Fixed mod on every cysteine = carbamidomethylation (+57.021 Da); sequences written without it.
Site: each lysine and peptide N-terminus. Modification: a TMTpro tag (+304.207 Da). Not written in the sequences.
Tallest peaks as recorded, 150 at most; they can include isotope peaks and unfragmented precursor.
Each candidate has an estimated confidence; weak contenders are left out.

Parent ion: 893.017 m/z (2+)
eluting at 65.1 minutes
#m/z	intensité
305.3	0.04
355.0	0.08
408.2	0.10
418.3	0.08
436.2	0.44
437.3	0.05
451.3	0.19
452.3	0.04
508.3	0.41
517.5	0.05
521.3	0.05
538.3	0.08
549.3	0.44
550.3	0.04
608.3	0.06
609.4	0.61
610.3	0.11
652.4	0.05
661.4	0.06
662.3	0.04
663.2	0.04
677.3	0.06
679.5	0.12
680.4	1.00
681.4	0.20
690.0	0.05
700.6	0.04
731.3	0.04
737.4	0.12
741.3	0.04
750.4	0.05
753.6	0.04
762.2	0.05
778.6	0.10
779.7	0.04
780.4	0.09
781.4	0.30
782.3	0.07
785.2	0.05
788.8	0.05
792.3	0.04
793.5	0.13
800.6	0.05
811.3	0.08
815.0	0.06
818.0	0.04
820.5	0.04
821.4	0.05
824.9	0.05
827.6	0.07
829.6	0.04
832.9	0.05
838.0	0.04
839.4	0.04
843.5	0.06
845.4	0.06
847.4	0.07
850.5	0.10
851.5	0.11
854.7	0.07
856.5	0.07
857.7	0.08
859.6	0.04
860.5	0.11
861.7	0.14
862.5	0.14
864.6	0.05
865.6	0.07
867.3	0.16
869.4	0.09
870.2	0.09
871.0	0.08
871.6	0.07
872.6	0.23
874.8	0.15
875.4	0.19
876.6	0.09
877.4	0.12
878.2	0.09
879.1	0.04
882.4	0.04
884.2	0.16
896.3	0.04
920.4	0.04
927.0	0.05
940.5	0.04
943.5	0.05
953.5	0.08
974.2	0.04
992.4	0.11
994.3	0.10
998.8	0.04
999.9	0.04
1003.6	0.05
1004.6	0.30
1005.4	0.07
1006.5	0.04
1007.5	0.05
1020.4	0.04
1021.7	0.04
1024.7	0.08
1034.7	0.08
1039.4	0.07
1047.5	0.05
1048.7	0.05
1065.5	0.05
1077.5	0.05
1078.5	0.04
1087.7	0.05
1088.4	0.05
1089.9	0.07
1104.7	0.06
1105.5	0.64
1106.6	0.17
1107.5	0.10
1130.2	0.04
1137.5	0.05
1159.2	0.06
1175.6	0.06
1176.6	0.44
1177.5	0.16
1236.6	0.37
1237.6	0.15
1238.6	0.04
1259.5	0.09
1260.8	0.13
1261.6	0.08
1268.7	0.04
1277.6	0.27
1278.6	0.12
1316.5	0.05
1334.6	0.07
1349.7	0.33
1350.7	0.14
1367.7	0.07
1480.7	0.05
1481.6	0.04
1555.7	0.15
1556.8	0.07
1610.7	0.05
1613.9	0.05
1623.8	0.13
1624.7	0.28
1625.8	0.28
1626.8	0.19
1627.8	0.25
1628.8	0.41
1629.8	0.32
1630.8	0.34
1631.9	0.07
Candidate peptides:
* MIMTNPIATGK, probability 0.99
Mods: only the fixed ones | Molecular formula: C66[13C]14H139N15[15N]4O21S2 | Theoretical neutral mass: 1784.0185 Da | Cleavages seen: 7 of 10 | Source protein: LIM and cysteine-rich domains protein 1 (LMCD1, Q9NZU5) | Protein positions: 99-109 | Organism: Homo sapiens | Neutral mass: 1784.019 Da
Marked peaks: a1 = 408.2; b1 = 436.2; b1 isotope = 437.3; y1 = 451.3; y1 isotope = 452.3; y2 = 508.3; a2 = 521.3; b2 = 549.3; b2 isotope = 550.3; y3 = 609.4; y3 isotope = 610.3; a3 = 652.4; y4 or b3 = 680.4; b4 = 781.4; b4 isotope = 782.3; y5 = 793.5; b5-H2O = 877.4; precursor-H2O++ = 884.2; b6 = 992.4; y7 = 1004.6; y7 isotope = 1005.4; a7 = 1077.5; y8 or b7 = 1105.5; b8 = 1176.6; b8 isotope = 1177.5; y9 = 1236.6; y9 isotope = 1237.6; b9 = 1277.6; b9 isotope = 1278.6; b10 = 1334.6; y10 = 1349.7; y10 isotope = 1350.7

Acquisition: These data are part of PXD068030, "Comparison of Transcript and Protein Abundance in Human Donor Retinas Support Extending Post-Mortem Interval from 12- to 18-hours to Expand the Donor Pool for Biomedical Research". Biological source: Homo sapiens. Experimental condition: material: retina (macular punch inferior to fovea); mixed in multiplex: post-mortem interval 12 h and 18 h, 7 donors; fraction: high pH fraction 35% acetonitrile. The proteins had been digested by trypsin. Recorded with CID fragmentation (instrument: Orbitrap Eclipse). Low-resolution MS/MS; allow 0.5 m/z on fragment masses.